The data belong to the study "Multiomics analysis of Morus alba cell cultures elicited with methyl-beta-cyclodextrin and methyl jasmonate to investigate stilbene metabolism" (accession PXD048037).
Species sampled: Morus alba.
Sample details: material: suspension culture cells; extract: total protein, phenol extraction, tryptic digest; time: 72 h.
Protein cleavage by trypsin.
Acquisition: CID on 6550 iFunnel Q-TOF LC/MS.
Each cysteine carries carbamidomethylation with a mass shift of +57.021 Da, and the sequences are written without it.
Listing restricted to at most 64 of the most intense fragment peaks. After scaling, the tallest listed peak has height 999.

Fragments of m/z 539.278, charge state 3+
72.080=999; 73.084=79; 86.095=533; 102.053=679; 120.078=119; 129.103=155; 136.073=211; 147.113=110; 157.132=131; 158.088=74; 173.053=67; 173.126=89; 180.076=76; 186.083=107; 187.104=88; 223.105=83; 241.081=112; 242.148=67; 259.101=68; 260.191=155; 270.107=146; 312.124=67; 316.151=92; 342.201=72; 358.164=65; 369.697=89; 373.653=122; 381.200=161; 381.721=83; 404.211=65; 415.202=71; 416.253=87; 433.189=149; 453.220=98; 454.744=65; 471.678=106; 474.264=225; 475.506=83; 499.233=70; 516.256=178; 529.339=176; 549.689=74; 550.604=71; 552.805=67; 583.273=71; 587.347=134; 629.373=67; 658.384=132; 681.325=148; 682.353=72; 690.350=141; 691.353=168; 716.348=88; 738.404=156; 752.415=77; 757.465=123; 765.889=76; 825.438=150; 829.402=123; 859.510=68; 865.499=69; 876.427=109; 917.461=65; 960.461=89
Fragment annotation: 72.08 imm V | 73.08 imm V M+1 | 86.10 imm L/I | 102.05 imm E | 242.15 b2 | 316.15 internal SVE | 342.20 internal LDI | 474.26 y4 | 587.35 y5 | 658.38 y6 | 682.35 b7-H2O | 829.40 b8
Candidates:
#1 LQNASSVEEALDIAR (0.90)
Molecular formula: C67H114N20O26; Explained intensity: 37%; Bond coverage: 5 of 14; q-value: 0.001; Order not fixed by the main ion series: L1-Q2, N3-E8, D12-R15